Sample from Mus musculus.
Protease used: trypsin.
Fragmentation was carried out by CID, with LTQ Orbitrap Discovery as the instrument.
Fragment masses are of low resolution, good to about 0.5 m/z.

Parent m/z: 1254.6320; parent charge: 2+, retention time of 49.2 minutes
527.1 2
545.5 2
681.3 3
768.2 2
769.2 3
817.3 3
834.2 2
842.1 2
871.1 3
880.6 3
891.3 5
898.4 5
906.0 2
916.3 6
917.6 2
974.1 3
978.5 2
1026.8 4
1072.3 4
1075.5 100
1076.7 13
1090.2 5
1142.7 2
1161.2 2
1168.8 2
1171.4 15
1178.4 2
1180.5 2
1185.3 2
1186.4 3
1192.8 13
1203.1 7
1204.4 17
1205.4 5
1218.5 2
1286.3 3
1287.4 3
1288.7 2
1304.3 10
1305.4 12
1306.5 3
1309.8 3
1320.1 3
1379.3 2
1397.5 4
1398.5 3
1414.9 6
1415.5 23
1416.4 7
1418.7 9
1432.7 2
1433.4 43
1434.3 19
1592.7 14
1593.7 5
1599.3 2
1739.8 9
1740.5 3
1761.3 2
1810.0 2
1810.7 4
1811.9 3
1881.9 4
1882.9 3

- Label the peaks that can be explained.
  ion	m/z
y5-H2O	527.1
b8-NH3	681.3
b9	769.2
y9	891.3
b10-H2O	898.4
b10	916.3
y10	978.5
b11-H2O	1072.3
y11	1075.5
b11	1090.2
y12	1204.4
y12 iso1	1205.4
b13	1304.3
y13	1305.4
y13 iso1	1306.5
b14-H2O	1415.5
y14	1418.7
b14	1433.4
b14 iso1	1434.3
y15	1592.7
y15 iso1	1593.7
y16	1739.8
y17	1810.7
y17 iso1	1811.9
y18	1881.9
y18 iso1	1882.9

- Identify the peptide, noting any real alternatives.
  VASGQALAAFC(pam)LTEPSSGSDVASIR (confidence 90%)

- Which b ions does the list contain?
  b9, b10, b11, b13 and b14.

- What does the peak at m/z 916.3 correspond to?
  m/z 916.3 represents b10, namely the first 10 residues (VASGQALAAF), charge 1+.

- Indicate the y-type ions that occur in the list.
  y9, y10, y11, y12, y13, y14, y15, y16, y17 and y18.